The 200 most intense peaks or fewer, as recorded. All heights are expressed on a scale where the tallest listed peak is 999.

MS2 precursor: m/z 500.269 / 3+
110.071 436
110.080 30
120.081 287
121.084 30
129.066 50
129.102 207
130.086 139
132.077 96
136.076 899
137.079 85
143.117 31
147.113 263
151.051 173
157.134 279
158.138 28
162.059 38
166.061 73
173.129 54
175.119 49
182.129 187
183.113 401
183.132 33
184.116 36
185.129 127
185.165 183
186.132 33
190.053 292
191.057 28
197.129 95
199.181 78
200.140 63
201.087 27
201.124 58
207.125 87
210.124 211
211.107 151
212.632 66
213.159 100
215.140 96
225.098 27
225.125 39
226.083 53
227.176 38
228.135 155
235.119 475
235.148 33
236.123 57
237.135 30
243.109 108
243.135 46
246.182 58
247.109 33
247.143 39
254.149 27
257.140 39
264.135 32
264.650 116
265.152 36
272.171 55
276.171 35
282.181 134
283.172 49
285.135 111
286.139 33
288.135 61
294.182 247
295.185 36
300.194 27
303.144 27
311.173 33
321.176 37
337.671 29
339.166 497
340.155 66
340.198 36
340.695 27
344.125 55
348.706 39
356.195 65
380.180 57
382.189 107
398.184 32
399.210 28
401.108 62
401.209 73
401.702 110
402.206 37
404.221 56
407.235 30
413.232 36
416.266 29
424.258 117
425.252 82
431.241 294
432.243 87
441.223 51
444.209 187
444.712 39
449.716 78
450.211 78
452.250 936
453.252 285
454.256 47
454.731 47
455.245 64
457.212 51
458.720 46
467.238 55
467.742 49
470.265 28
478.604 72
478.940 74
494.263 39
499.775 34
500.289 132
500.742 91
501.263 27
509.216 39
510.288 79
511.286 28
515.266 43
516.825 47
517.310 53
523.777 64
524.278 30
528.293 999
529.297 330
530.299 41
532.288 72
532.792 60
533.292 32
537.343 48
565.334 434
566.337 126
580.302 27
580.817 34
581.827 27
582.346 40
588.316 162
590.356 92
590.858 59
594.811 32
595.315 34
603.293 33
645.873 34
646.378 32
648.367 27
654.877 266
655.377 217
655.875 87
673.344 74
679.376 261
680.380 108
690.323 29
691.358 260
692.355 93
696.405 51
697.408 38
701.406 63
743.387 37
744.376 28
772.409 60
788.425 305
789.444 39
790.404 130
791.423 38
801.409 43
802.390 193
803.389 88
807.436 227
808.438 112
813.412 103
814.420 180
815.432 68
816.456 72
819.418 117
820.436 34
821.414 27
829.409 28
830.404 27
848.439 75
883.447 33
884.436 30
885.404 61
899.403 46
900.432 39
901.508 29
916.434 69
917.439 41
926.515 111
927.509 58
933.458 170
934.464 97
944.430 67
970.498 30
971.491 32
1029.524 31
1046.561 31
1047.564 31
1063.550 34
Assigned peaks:
y4: 528.293
immonium Y: 136.076
immonium H: 110.071
a2: 183.113
y4 iso1: 529.297
y3: 431.241
immonium F: 120.081
y1: 147.113
y5: 691.358
y2: 294.182
y1-H2O: 129.102
y6-NH3: 802.390
y7: 933.458
b2: 211.107
y1-NH3: 130.086
b7-H2O: 790.404
y6: 819.418
y4^2: 264.650
y6-NH3^2: 401.702
PHF internal: 382.189
y7 iso1: 934.464
y5 iso1: 692.355
y6-NH3 iso1: 803.389
y3 iso1: 432.243
immonium Y iso1: 137.079
y7-NH3: 916.434
b3: 340.155
LNQ internal: 356.195
y8^2: 523.777
y7^2: 467.238
y7^2 iso1: 467.742
y7-NH3^2: 458.720
y8-NH3^2: 515.266
y7-NH3 iso1: 917.439
y4 iso2: 530.299
parent-H2O^3: 494.263
y6-NH3^2 iso1: 402.206
a2 iso1: 184.116
y2 iso1: 295.185
y4^2 iso1: 265.152
y3-H2O: 413.232
y2-H2O: 276.171
b10^2: 603.293
b8: 971.491
YPH internal: 398.184
y8-NH3: 1029.524
y8^2 iso1: 524.278
immonium F iso1: 121.084
y5-NH3^2: 337.671
EILN internal: 470.265
Top hit: [-17.0265]-QVEILNQYPHFK (prob. 0.90)
Modified residues: cyclisation to pyroglutamate on the N-terminus
Chemical formula: C71H103N17O19
Theoretical neutral mass: 1497.7616 Da
Matched intensity: 36%
Backbone bonds with an ion: 10 of 11

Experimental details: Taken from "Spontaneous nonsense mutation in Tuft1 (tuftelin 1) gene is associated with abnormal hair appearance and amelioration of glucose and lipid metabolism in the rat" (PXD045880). The sample was obtained from Rattus norvegicus. Conditions of this sample: strain: BXH6 recombinant inbred; material: liver; genotype: Tuft1 nonsense mutant. The proteins underwent trypsin digestion. These are HCD spectra acquired on Orbitrap Exploris 480.